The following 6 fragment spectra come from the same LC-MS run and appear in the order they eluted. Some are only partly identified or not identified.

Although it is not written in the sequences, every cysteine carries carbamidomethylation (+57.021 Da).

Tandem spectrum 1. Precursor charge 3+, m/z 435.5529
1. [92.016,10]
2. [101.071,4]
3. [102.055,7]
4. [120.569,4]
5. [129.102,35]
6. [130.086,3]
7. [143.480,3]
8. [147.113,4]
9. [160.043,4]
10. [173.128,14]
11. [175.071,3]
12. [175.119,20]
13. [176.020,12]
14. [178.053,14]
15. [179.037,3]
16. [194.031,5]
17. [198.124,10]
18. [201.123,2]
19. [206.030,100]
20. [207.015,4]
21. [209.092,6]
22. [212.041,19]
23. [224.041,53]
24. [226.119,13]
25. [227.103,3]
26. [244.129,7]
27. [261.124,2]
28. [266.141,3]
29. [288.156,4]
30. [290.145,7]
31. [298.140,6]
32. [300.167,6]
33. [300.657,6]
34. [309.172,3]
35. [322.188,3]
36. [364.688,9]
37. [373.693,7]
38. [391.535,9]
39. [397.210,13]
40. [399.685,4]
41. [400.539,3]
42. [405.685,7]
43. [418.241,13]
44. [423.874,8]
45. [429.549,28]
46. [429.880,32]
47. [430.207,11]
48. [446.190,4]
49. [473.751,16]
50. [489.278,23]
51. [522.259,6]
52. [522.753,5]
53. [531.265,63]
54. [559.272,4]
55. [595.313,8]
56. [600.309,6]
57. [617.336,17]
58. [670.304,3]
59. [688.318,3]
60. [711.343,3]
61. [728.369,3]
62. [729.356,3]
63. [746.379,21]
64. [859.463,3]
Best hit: none found

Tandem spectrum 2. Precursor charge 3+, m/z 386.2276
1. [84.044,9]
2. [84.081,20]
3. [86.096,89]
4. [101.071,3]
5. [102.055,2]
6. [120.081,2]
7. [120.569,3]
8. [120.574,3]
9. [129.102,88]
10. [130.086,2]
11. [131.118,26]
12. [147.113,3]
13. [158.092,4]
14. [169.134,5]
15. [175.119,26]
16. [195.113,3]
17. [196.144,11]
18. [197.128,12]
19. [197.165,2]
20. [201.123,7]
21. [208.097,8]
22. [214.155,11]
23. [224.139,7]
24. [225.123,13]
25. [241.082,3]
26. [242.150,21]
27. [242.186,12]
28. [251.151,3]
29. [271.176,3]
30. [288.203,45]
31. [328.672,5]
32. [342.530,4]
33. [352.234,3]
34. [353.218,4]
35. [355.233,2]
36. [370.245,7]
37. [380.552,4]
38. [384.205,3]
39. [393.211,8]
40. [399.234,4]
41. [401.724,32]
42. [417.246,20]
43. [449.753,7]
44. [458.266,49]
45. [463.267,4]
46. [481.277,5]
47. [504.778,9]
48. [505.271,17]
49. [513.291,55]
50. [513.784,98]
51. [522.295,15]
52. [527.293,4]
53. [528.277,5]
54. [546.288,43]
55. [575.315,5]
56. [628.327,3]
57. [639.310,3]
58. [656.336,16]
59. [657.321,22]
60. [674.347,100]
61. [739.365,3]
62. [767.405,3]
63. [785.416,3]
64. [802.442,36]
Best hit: LQLKQEEIR (99%)
Fragment ions:
1. [84.044,9] Imm-E-H2O
2. [84.081,20] Imm-K-NH3
3. [86.096,89] Imm-L/I
4. [101.071,3] Imm-Q
5. [102.055,2] Imm-E
6. [120.081,2] n/a
7. [120.569,3] n/a
8. [120.574,3] n/a
9. [129.102,88] n/a
10. [130.086,2] n/a
11. [131.118,26] n/a
12. [147.113,3] n/a
13. [158.092,4] y_1-NH3+
14. [169.134,5] n/a
15. [175.119,26] y_1+
16. [195.113,3] n/a
17. [196.144,11] n/a
18. [197.128,12] n/a
19. [197.165,2] n/a
20. [201.123,7] n/a
21. [208.097,8] n/a
22. [214.155,11] a_2+
23. [224.139,7] b_2-H2O+
24. [225.123,13] b_2-NH3+
25. [241.082,3] n/a
26. [242.150,21] b_2+
27. [242.186,12] internal LK
28. [251.151,3] n/a
29. [271.176,3] y_2-NH3+
30. [288.203,45] y_2+
31. [328.672,5] y_5-H2O++
32. [342.530,4] n/a
33. [352.234,3] n/a
34. [353.218,4] n/a
35. [355.233,2] b_3+
36. [370.245,7] internal QLK
37. [380.552,4] parent-NH3+++
38. [384.205,3] n/a
39. [393.211,8] y_6-NH3++
40. [399.234,4] y_3-H2O+
41. [401.724,32] y_6++
42. [417.246,20] y_3+
43. [449.753,7] y_7-NH3++
44. [458.266,49] y_7++
45. [463.267,4] n/a
46. [481.277,5] n/a
47. [504.778,9] n/a
48. [505.271,17] n/a
49. [513.291,55] y_8-H2O++
50. [513.784,98] y_8-NH3++
51. [522.295,15] y_8++
52. [527.293,4] n/a
53. [528.277,5] y_4-H2O+
54. [546.288,43] y_4+
55. [575.315,5] n/a
56. [628.327,3] n/a
57. [639.310,3] n/a
58. [656.336,16] y_5-H2O+
59. [657.321,22] y_5-NH3+
60. [674.347,100] y_5+
61. [739.365,3] n/a
62. [767.405,3] n/a
63. [785.416,3] y_6-NH3+
64. [802.442,36] y_6+

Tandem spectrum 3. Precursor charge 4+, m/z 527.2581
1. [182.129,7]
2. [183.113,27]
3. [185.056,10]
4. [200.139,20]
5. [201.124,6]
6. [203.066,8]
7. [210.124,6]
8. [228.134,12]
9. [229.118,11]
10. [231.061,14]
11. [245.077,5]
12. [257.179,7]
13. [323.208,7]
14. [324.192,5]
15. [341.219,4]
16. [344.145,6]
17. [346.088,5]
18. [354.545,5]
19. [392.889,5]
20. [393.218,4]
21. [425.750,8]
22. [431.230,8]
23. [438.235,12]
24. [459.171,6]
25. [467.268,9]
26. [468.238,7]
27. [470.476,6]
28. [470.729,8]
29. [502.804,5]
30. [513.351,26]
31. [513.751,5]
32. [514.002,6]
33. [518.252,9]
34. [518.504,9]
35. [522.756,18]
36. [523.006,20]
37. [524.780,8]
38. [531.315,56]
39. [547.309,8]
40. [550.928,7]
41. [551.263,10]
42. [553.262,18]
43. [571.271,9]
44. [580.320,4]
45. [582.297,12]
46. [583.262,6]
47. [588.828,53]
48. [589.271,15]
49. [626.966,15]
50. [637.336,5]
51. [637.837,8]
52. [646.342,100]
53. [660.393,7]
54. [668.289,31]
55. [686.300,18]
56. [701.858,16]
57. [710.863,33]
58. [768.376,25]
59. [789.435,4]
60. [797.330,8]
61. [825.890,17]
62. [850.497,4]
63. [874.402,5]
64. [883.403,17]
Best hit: QVLDDDEDDGFRSTPLRK (99%)
Fragment ions:
1. [182.129,7] n/a
2. [183.113,27] n/a
3. [185.056,10] n/a
4. [200.139,20] a_2+
5. [201.124,6] internal LD-CO
6. [203.066,8] internal DD-CO
7. [210.124,6] b_2-H2O+
8. [228.134,12] b_2+
9. [229.118,11] internal LD
10. [231.061,14] internal DD
11. [245.077,5] internal DE
12. [257.179,7] y_4++
13. [323.208,7] b_3-H2O+
14. [324.192,5] b_3-NH3+
15. [341.219,4] b_3+
16. [344.145,6] internal LDD
17. [346.088,5] internal DDD
18. [354.545,5] y_9+++
19. [392.889,5] y_10+++
20. [393.218,4] n/a
21. [425.750,8] n/a
22. [431.230,8] y_11+++
23. [438.235,12] b_4-H2O+
24. [459.171,6] internal LDDD
25. [467.268,9] n/a
26. [468.238,7] n/a
27. [470.476,6] y_16++++
28. [470.729,8] y_16++++ 13C
29. [502.804,5] y_8++
30. [513.351,26] y_4+
31. [513.751,5] n/a
32. [514.002,6] n/a
33. [518.252,9] n/a
34. [518.504,9] n/a
35. [522.756,18] parent-H2O++++
36. [523.006,20] parent-NH3++++
37. [524.780,8] n/a
38. [531.315,56] y_9++
39. [547.309,8] n/a
40. [550.928,7] y_14+++
41. [551.263,10] y_14+++ 13C
42. [553.262,18] b_5-H2O+
43. [571.271,9] b_5+
44. [580.320,4] y_10-NH3++
45. [582.297,12] n/a
46. [583.262,6] n/a
47. [588.828,53] y_10++
48. [589.271,15] y_15+++
49. [626.966,15] y_16+++
50. [637.336,5] y_11-H2O++
51. [637.837,8] y_11-H2O++ 13C
52. [646.342,100] y_11++
53. [660.393,7] n/a
54. [668.289,31] b_6-H2O+
55. [686.300,18] b_6+
56. [701.858,16] y_12-H2O++
57. [710.863,33] y_12++
58. [768.376,25] y_13++
59. [789.435,4] n/a
60. [797.330,8] b_14++
61. [825.890,17] y_14++
62. [850.497,4] n/a
63. [874.402,5] y_15-H2O++
64. [883.403,17] y_15++

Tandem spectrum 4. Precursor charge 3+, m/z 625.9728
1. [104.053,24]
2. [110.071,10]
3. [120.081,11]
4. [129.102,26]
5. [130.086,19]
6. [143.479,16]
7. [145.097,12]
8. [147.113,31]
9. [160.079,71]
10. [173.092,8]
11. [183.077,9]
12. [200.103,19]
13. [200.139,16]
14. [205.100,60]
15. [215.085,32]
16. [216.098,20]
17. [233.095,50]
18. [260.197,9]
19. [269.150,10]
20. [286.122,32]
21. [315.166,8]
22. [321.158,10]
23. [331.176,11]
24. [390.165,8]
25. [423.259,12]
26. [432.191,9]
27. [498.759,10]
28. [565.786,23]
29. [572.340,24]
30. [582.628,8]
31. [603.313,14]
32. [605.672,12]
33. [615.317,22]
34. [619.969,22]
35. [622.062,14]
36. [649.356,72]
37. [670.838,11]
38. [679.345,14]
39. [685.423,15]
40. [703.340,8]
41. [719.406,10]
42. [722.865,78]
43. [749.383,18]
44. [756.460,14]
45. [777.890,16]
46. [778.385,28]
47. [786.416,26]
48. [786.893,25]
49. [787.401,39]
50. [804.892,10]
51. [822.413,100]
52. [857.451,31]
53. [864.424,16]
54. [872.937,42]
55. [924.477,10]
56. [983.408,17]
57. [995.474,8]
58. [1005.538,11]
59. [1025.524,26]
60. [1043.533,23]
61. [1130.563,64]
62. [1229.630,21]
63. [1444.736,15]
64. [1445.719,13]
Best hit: MTAQSQVSWAHPEYIK (99%)
Fragment ions:
1. [104.053,24] Imm-M
2. [110.071,10] Imm-H
3. [120.081,11] n/a
4. [129.102,26] y_1-H2O+
5. [130.086,19] y_1-NH3+
6. [143.479,16] n/a
7. [145.097,12] internal TA-CO
8. [147.113,31] y_1+
9. [160.079,71] n/a
10. [173.092,8] internal TA
11. [183.077,9] n/a
12. [200.103,19] internal AQ
13. [200.139,16] n/a
14. [205.100,60] a_2+
15. [215.085,32] b_2-H2O+
16. [216.098,20] internal QS
17. [233.095,50] b_2+
18. [260.197,9] y_2+
19. [269.150,10] n/a
20. [286.122,32] b_3-H2O+
21. [315.166,8] internal SQV
22. [321.158,10] n/a
23. [331.176,11] n/a
24. [390.165,8] internal PEY
25. [423.259,12] y_3+
26. [432.191,9] b_4+
27. [498.759,10] n/a
28. [565.786,23] y_9++
29. [572.340,24] n/a
30. [582.628,8] n/a
31. [603.313,14] n/a
32. [605.672,12] n/a
33. [615.317,22] y_10++
34. [619.969,22] parent-H2O+++
35. [622.062,14] n/a
36. [649.356,72] y_5+
37. [670.838,11] y_11-NH3++
38. [679.345,14] y_11++
39. [685.423,15] n/a
40. [703.340,8] n/a
41. [719.406,10] n/a
42. [722.865,78] y_12++
43. [749.383,18] n/a
44. [756.460,14] n/a
45. [777.890,16] y_13-H2O++
46. [778.385,28] y_13-NH3++
47. [786.416,26] y_6+
48. [786.893,25] y_13++
49. [787.401,39] y_13++ 13C
50. [804.892,10] n/a
51. [822.413,100] y_14++
52. [857.451,31] y_7+
53. [864.424,16] y_15-NH3++
54. [872.937,42] y_15++
55. [924.477,10] n/a
56. [983.408,17] n/a
57. [995.474,8] n/a
58. [1005.538,11] n/a
59. [1025.524,26] y_8-H2O+
60. [1043.533,23] y_8+
61. [1130.563,64] y_9+
62. [1229.630,21] y_10+
63. [1444.736,15] n/a
64. [1445.719,13] n/a

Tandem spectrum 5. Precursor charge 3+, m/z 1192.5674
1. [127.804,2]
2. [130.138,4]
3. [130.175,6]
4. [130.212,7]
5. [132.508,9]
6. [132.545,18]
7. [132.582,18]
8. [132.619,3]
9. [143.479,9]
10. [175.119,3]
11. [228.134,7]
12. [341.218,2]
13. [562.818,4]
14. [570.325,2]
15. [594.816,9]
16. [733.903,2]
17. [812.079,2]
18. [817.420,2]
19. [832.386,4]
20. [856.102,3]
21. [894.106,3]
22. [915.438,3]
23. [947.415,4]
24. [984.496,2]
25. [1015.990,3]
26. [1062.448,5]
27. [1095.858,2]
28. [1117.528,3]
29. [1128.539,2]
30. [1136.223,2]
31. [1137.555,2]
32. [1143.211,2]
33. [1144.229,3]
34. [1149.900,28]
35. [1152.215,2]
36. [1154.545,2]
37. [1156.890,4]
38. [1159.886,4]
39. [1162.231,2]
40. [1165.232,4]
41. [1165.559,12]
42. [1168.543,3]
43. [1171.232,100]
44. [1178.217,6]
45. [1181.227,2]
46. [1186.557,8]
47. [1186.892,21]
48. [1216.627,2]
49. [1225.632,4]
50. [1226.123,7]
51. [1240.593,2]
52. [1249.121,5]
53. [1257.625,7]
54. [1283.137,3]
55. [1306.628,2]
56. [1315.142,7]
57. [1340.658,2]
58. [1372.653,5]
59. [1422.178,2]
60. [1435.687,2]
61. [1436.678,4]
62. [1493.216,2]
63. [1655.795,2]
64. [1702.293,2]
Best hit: VQLTQM[Oxidation]DDDQLLENEQEARDRNNQIM[Oxidation]QLR (90%)
Fragment ions:
1. [127.804,2] n/a
2. [130.138,4] n/a
3. [130.175,6] n/a
4. [130.212,7] n/a
5. [132.508,9] n/a
6. [132.545,18] n/a
7. [132.582,18] n/a
8. [132.619,3] n/a
9. [143.479,9] n/a
10. [175.119,3] y_1+
11. [228.134,7] b_2+
12. [341.218,2] b_3+
13. [562.818,4] y_9-CH4SO++
14. [570.325,2] b_5+
15. [594.816,9] y_9++
16. [733.903,2] n/a
17. [812.079,2] n/a
18. [817.420,2] n/a
19. [832.386,4] b_7+
20. [856.102,3] n/a
21. [894.106,3] n/a
22. [915.438,3] n/a
23. [947.415,4] b_8+
24. [984.496,2] n/a
25. [1015.990,3] y_16++
26. [1062.448,5] b_9+
27. [1095.858,2] n/a
28. [1117.528,3] n/a
29. [1128.539,2] y_18-NH3++
30. [1136.223,2] n/a
31. [1137.555,2] n/a
32. [1143.211,2] n/a
33. [1144.229,3] n/a
34. [1149.900,28] n/a
35. [1152.215,2] n/a
36. [1154.545,2] n/a
37. [1156.890,4] n/a
38. [1159.886,4] n/a
39. [1162.231,2] n/a
40. [1165.232,4] n/a
41. [1165.559,12] n/a
42. [1168.543,3] n/a
43. [1171.232,100] parent-CH4SO+++
44. [1178.217,6] n/a
45. [1181.227,2] n/a
46. [1186.557,8] parent-H2O+++
47. [1186.892,21] parent-NH3+++
48. [1216.627,2] n/a
49. [1225.632,4] y_20-CH4SO++
50. [1226.123,7] n/a
51. [1240.593,2] n/a
52. [1249.121,5] y_20-NH3++
53. [1257.625,7] y_20++
54. [1283.137,3] y_21-CH4SO++
55. [1306.628,2] y_21-NH3++
56. [1315.142,7] y_21++
57. [1340.658,2] y_22-CH4SO++
58. [1372.653,5] y_22++
59. [1422.178,2] n/a
60. [1435.687,2] n/a
61. [1436.678,4] n/a
62. [1493.216,2] n/a
63. [1655.795,2] n/a
64. [1702.293,2] n/a

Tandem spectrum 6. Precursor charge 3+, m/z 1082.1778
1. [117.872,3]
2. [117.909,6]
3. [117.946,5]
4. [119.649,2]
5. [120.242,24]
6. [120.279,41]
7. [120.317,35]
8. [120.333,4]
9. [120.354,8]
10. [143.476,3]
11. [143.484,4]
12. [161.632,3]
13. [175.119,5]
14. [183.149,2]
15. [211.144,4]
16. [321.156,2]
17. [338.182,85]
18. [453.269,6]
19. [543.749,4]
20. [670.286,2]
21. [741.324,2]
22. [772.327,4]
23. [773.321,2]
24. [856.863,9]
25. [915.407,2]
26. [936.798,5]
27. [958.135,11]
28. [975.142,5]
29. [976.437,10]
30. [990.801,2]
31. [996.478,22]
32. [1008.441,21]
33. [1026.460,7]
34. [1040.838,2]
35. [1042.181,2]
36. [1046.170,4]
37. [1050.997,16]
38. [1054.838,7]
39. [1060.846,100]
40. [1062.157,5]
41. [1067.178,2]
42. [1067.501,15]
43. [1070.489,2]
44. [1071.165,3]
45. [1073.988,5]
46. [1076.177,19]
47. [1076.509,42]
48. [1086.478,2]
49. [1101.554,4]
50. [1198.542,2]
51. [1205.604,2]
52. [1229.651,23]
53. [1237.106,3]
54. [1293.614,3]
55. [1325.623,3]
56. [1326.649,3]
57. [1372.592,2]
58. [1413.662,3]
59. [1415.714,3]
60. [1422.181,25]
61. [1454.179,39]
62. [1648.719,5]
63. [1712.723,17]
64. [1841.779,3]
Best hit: AADDRNETGRPATPTM[Oxidation]EADKTLTSVFDYR (90%)
Fragment ions:
1. [117.872,3] n/a
2. [117.909,6] n/a
3. [117.946,5] n/a
4. [119.649,2] n/a
5. [120.242,24] n/a
6. [120.279,41] n/a
7. [120.317,35] n/a
8. [120.333,4] n/a
9. [120.354,8] n/a
10. [143.476,3] n/a
11. [143.484,4] n/a
12. [161.632,3] n/a
13. [175.119,5] y_1+
14. [183.149,2] n/a
15. [211.144,4] n/a
16. [321.156,2] y_2-NH3+
17. [338.182,85] y_2+
18. [453.269,6] n/a
19. [543.749,4] b_10++
20. [670.286,2] n/a
21. [741.324,2] n/a
22. [772.327,4] b_7+
23. [773.321,2] n/a
24. [856.863,9] n/a
25. [915.407,2] b_17++
26. [936.798,5] n/a
27. [958.135,11] n/a
28. [975.142,5] n/a
29. [976.437,10] n/a
30. [990.801,2] n/a
31. [996.478,22] y_26+++
32. [1008.441,21] b_19++
33. [1026.460,7] n/a
34. [1040.838,2] n/a
35. [1042.181,2] n/a
36. [1046.170,4] n/a
37. [1050.997,16] n/a
38. [1054.838,7] n/a
39. [1060.846,100] parent-CH4SO+++
40. [1062.157,5] n/a
41. [1067.178,2] n/a
42. [1067.501,15] n/a
43. [1070.489,2] n/a
44. [1071.165,3] n/a
45. [1073.988,5] n/a
46. [1076.177,19] parent-H2O+++
47. [1076.509,42] parent-NH3+++
48. [1086.478,2] n/a
49. [1101.554,4] y_9+
50. [1198.542,2] n/a
51. [1205.604,2] n/a
52. [1229.651,23] y_10+
53. [1237.106,3] y_22++
54. [1293.614,3] n/a
55. [1325.623,3] n/a
56. [1326.649,3] n/a
57. [1372.592,2] n/a
58. [1413.662,3] n/a
59. [1415.714,3] y_12+
60. [1422.181,25] n/a
61. [1454.179,39] b_27++
62. [1648.719,5] n/a
63. [1712.723,17] n/a
64. [1841.779,3] n/a

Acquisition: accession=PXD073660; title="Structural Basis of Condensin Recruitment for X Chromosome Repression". Sample source (organism): Caenorhabditis elegans. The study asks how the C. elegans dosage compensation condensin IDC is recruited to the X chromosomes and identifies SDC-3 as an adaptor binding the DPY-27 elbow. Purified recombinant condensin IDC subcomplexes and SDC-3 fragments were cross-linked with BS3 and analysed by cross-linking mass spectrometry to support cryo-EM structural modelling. Sample details: treatment: BS3 cross-linking; dose: 0.5 mM BS3; extract: in-gel trypsin digest of cross-linked bands. Protease used: trypsin. For these measurements the instrument was Orbitrap Ascend.